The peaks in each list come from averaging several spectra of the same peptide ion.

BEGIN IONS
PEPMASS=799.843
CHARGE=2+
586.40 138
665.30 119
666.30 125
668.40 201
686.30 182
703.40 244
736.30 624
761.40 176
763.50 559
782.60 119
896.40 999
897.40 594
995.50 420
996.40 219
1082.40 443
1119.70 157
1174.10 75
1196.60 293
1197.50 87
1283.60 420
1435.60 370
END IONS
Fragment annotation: b6-18 = 586.40; y6 = 665.30; b7-17 = 686.30; b7 = 703.40; y7 = 736.30; y8 = 896.40; y8 isotope = 897.40; y9 = 995.50; y9 isotope = 996.40; y10 = 1082.40; y11 = 1196.60; y11 isotope = 1197.50; y12 = 1283.60; b14-17 = 1435.60
Suggested sequence: TDVSNSVC(+57.02)ADC(+57.02)GSVK
Confidence: confident
Alternatives: -
Formula: C61H103N19O27S2
Explained intensity: 78%
Protein match: Probable ribosylation factor GTPase-activating protein cnt6 (cnt6, Q10165)
Position in protein: 723-737
Taxon: Schizosaccharomyces pombe
Order not fixed by the main ion series: T1-V3, D10-K15

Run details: Species sampled: Schizosaccharomyces pombe. Ion dissociation was performed by CID. Low-resolution MS/MS; allow 0.5 m/z on fragment masses.